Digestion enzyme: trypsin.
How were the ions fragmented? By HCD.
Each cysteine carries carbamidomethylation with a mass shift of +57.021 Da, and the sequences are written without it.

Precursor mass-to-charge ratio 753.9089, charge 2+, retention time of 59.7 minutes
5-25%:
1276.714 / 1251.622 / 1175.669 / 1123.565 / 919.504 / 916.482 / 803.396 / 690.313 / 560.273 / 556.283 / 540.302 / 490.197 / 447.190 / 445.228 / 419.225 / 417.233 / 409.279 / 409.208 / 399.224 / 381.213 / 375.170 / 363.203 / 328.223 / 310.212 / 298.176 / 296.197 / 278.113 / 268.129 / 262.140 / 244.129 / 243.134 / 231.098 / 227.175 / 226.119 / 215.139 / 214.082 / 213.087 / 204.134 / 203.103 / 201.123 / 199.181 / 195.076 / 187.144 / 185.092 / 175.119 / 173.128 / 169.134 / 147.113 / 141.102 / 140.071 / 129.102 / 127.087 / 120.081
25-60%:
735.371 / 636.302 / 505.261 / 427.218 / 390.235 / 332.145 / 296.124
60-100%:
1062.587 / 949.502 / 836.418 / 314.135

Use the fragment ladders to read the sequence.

The 2+ precursor at m/z 753.9089 corresponds to a neutral mass of 1505.803 Da.

We read the y series from the C-terminus, starting from water plus a proton (19.018):
y1 147.113: +128.095 = K
y2 262.140: +115.027 = D
y3 390.235: +128.095 = K
y4 505.261: +115.026 = D
y5 636.302: +131.041 = M
y6 735.371: +99.069 = V
y7 836.418: +101.047 = T
y8 949.502: +113.084 = L/I
y9 1062.587: +113.085 = L/I
y10 1175.669: +113.082 = L/I
y11 1276.714: +101.045 = T
From the last y ion up to MH+: 230.10 = a gap that could be E + T, or M + V

Start at 1.007 (a proton) and follow the b series from the N-terminus:
b2 231.098: +230.091 = a gap that could be E + T, or M + V
b3 332.145: +101.047 = T
b4 445.228: +113.083 = L/I

So far the sequence reads [230.091]TLLLTVMDKDK, with masses in place of the unread parts. I and L are not distinguished.

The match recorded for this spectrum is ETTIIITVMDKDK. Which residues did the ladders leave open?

230.091 = ET (calculated 230.090)
Peptide mass: 1505.801 Da (calculated).

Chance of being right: 0.99
Marked peaks: 129.10 -> y1-H2O, 147.11 -> y1, 173.13 -> int. TV-CO, 187.14 -> int. TI-CO, 199.18 -> int. II-CO, 201.12 -> int. TV, 203.10 -> a2, 213.09 -> b2-H2O, 215.14 -> int. TI, 227.18 -> int. II, 231.10 -> b2, 244.13 -> y2-H2O, 262.14 -> y2, 310.21 -> int. TII-H2O, 314.14 -> b3-H2O, 328.22 -> int. TII, 332.15 -> b3, 375.17 -> int. MDK, 390.24 -> y3, 417.23 -> a4, 427.22 -> b4-H2O, 445.23 -> b4, 447.19 -> int. TVMD, 490.20 -> int. MDKD, 505.26 -> y4, 540.30 -> b5-H2O, 636.30 -> y5, 735.37 -> y6, 836.42 -> y7, 949.50 -> y8, 1062.59 -> y9, 1175.67 -> y10, 1276.71 -> y11